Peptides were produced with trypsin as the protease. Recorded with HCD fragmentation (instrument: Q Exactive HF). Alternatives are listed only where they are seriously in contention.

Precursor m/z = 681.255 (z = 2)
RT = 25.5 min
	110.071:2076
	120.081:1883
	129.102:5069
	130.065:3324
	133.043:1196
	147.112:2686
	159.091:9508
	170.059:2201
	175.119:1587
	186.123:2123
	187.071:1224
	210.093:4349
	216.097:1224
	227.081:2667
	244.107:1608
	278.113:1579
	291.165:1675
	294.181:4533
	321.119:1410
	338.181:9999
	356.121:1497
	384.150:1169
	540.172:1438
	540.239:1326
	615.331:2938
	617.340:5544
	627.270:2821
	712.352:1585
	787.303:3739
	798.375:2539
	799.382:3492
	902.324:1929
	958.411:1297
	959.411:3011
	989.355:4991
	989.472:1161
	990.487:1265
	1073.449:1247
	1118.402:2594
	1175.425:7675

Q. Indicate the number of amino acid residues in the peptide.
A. It contains 11 residues.

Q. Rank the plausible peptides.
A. WGESDC(+57.02)SSDYR
Probability correct: 99%

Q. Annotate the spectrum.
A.
133.04: C(cam) immonium
159.09: W immonium
175.12: y1
187.07: internal GE
244.11: b2
338.18: y2
540.24: y4
627.27: y5
787.30: y6
902.32: y7
989.36: y8
1118.40: y9
1175.43: y10

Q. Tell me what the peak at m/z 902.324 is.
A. The identity of the m/z 902.324 peak is y7: the last 7 residues (DCSSDYR), charge 1+.